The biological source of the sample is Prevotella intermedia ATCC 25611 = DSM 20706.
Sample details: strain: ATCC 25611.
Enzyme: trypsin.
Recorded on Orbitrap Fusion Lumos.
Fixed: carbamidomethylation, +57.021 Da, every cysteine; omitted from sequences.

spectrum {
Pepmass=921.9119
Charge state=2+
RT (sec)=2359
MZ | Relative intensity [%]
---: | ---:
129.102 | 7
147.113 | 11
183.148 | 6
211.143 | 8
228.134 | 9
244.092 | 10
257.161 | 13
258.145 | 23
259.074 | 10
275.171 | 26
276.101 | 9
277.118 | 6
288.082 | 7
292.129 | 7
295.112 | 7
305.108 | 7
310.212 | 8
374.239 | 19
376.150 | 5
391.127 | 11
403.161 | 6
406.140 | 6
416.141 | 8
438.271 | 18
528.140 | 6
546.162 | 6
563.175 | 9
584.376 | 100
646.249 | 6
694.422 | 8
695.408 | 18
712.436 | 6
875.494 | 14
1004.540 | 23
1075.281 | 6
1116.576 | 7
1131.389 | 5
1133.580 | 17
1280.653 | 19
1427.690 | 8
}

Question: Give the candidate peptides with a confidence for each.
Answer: GDDQM[+15.9949]FEEYQPLVQK
Posterior probability: 99%

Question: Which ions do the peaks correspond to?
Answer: 584.38 = y5, 275.17 = y2, 258.15 = y2-17, 1004.54 = y8, 374.24 = y3, 1280.65 = y10, 695.41 = y6-17, 438.27 = internal-QPLV, 1133.58 = y9, 875.49 = y7, 257.16 = y2-18, 391.13 = internal-DQM[+15.9949], 147.11 = y1, 244.09 = internal-DQ, 563.18 = b5, 276.10 = internal-QM[+15.9949], 228.13 = internal-VQ, 416.14 = b4, 1427.69 = y11, 310.21 = internal-PLV, 211.14 = internal-PL, 288.08 = b3, 295.11 = internal-M[+15.9949]F, 129.10 = y1-18, 292.13 = internal-YQ, 277.12 = internal-FE, 183.15 = internal-PL-28, 712.44 = y6, 646.25 = b6-64, 1131.39 = b9